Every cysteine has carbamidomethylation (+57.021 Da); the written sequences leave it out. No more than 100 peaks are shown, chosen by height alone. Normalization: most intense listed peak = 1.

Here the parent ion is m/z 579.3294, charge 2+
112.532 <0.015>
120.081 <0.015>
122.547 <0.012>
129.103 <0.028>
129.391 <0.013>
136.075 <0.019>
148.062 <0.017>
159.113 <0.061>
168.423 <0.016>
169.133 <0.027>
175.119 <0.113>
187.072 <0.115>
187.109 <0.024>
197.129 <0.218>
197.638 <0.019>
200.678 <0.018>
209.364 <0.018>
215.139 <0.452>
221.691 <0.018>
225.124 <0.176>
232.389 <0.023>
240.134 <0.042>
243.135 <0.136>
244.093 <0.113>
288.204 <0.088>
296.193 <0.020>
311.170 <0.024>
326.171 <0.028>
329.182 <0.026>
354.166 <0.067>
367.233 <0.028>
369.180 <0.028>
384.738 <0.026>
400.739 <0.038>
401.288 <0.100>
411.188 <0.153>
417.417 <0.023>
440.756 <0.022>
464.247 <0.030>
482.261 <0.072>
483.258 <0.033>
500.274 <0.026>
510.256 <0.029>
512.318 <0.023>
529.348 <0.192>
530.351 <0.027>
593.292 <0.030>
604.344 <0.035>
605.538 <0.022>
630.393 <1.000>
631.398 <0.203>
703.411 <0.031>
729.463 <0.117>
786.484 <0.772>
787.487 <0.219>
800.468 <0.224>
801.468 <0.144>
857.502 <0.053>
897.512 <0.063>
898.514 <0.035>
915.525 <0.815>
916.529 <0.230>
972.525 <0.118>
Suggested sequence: ELEGVTQLLR [firm]
Modified residues: none | Formula: C50H88N14O17 | Calculated mass: 1156.6452 Da | Matched intensity: 75% | Bond coverage: 8 of 9 | Source protein: Arginine transport ATP-binding protein ArtM (artM, A0A0D8FQ33) | Observed mass: 1156.644 Da | Stretches of unproven order: E1-L2
Assignments: y1 = 175.119 | y2 = 288.204 | y3 = 401.288 | y4 = 529.348 | y5 = 630.393 | y6 = 729.463 | y7 = 786.484 | y8 = 915.525 | b2 = 243.135 | y4-NH3 = 512.318 | y7-H2O^2 = 384.738 | y8-H2O = 897.512 | b2-H2O = 225.124 | b3-H2O = 354.166 | b4-H2O = 411.188 | b5-H2O = 510.256 | a2 = 215.139 | internal EG = 187.072 | internal VTQ-H2O = 311.170 | internal VTQ = 329.182 | y4 isotope = 530.351 | y5 isotope = 631.398 | y7 isotope = 787.487 | y8-H2O isotope = 898.514 | y8 isotope = 916.529

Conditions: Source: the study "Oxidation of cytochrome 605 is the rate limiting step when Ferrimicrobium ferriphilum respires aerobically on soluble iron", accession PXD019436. The analysed material came from Ferrimicrobium acidiphilum DSM 19497. Sample conditions: strain: DSM 19497; material: cells. The protease here was trypsin. Run on Orbitrap Fusion, fragmented with HCD.